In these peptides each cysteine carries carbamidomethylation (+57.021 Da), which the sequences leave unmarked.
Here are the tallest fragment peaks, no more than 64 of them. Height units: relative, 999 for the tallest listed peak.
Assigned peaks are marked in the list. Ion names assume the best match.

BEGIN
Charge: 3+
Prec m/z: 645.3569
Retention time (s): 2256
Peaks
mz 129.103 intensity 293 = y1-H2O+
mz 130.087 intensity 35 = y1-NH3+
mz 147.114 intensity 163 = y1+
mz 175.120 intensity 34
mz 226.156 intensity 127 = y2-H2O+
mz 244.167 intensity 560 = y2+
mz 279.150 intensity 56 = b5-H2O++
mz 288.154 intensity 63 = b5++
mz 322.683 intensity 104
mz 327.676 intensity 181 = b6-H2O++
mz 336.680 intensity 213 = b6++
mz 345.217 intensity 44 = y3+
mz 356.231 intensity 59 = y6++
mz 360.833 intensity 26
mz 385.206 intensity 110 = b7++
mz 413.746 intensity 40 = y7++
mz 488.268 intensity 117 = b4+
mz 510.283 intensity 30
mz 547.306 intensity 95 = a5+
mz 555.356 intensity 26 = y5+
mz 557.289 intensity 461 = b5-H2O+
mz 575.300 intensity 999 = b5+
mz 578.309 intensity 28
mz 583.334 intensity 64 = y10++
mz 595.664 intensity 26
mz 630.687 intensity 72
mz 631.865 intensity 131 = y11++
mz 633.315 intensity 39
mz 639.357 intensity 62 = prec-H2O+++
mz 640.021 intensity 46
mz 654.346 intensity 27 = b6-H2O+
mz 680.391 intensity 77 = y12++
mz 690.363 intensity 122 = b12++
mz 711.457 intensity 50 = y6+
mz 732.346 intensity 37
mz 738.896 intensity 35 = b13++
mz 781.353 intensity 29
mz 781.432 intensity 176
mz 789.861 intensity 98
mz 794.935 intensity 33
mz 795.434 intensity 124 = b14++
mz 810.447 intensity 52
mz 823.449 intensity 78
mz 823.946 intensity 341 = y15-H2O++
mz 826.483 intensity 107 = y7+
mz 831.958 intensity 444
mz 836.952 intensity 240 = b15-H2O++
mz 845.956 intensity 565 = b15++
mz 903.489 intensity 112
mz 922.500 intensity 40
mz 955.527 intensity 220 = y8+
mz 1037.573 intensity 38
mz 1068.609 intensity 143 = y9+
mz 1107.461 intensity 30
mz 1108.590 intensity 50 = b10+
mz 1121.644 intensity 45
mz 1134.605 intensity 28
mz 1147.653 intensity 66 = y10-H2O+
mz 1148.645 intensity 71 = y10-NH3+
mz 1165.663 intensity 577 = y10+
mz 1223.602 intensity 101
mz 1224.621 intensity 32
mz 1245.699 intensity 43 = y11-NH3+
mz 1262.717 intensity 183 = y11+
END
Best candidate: RLSMSPPPIEDRPITPK
Probability: 0.99
Other possibilities: -
Precursor mass error: +1.7 ppm; Bond coverage: 13 of 16

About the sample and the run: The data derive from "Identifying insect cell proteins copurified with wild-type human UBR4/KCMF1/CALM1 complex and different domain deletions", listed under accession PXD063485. Biological source: Trichoplusia ni. Recorded for this sample: strain: High Five cells; material: purified recombinant human UBR4/KCMF1/CALM1 complex with copurified insect proteins; extract: HisTrap affinity and size-exclusion purification. Digestion: trypsin. Precursors were fragmented using HCD; instrument: Orbitrap Exploris 480.